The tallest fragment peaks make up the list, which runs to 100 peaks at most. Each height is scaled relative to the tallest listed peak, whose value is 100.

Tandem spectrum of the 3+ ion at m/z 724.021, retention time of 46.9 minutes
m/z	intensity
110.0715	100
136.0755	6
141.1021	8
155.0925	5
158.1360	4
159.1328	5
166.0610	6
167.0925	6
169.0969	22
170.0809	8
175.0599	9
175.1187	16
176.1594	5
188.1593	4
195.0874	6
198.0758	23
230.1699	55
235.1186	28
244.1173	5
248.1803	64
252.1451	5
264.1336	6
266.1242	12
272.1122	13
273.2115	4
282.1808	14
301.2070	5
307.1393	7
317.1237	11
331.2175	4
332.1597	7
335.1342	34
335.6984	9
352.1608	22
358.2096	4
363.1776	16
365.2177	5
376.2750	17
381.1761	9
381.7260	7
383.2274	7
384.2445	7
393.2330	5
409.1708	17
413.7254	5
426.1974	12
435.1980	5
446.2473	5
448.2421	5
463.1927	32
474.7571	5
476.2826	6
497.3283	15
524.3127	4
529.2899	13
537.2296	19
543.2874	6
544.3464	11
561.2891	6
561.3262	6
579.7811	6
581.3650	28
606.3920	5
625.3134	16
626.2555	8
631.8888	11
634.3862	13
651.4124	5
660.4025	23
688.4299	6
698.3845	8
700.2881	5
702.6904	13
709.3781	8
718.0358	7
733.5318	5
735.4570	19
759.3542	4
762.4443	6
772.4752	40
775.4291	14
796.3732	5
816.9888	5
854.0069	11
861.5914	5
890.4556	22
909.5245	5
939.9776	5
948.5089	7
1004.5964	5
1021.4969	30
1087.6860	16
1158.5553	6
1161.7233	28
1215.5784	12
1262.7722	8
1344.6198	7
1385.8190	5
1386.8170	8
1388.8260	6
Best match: (tmt)-AM(ox)LHQEGHMDDALSLTR (confidence 99%)
Chemical formula: C87[13C]4H149N26[15N]O30S2; Matched intensity: 32%; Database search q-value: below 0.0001; Order not fixed by the main ion series: A12-L13, S14-T16
Peaks accounted for: 110.07 is imm. H; 175.12 is y1; 230.17 is intact tag; 273.21 is a1; 301.21 is b1; 384.24 is b2-CH4SO; 413.73 is b5++; 448.24 is b2; 476.28 is y4; 497.33 is b3-CH4SO; 561.33 is b3; 579.78 is y10++; 634.39 is b4-CH4SO; 660.40 is y6; 698.38 is b4; 702.69 is precursor-CH4SO+++; 762.44 is b5-CH4SO; 775.43 is y7; 796.37 is y14-H2O++; 890.46 is y8; 948.51 is b7-CH4SO; 1021.50 is y9; 1158.56 is y10; 1215.58 is y11; 1344.62 is y12

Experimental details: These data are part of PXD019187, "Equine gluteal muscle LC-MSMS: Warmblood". In terms of species, the sample is from Equus caballus. The sample was digested using trypsin. The instrument in this experiment was Q Exactive HF.